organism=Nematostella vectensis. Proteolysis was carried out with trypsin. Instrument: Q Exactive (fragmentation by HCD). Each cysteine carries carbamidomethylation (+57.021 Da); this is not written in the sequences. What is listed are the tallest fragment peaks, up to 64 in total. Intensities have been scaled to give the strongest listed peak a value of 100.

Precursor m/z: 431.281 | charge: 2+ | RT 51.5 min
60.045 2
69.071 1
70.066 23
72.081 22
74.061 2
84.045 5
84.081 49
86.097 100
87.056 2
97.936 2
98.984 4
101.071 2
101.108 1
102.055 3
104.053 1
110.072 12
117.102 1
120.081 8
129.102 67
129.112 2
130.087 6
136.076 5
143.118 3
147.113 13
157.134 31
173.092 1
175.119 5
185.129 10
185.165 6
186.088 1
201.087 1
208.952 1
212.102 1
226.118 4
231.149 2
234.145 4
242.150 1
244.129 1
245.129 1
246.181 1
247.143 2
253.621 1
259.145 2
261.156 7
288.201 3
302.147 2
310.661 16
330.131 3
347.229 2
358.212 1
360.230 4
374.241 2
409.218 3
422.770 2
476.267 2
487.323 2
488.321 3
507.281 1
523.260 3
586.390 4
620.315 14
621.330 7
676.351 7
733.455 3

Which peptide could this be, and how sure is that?
KFVLINK (prob. 0.99)

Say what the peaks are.
imm. V (72.08) | imm. K-NH3 (84.08) | imm. L/I (86.10) | imm. N (87.06) | a1 (101.11) | imm. F (120.08) | y1-H2O (129.10) | y1-NH3 (130.09) | y1 (147.11) | y2-NH3 (244.13) | b2-NH3 (259.15) | y2 (261.16) | b3-NH3 (358.21) | int(FVL) (360.23) | y3 (374.24) | precursor-NH3++ (422.77) | y4 (487.32) | b4 (488.32) | y5 (586.39) | y6 (733.46)